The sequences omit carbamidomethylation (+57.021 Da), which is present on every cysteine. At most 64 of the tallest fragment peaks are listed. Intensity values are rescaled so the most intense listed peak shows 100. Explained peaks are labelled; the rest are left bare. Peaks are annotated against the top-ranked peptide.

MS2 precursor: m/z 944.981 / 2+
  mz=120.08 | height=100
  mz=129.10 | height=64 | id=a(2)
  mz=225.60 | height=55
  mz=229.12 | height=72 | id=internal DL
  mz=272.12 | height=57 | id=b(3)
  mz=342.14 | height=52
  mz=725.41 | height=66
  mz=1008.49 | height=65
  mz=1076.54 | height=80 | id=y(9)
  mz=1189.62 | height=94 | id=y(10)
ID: GVDLDSLLDLNMDELVK
Est. probability: 0.60
Alternatives: something else (prob. 0.40)

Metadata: Sample origin: Solanum lycopersicum. Sample conditions: strain: Micro-Tom; material: stamens from 10 mm floral buds. Digested with trypsin. Recorded on Q Exactive.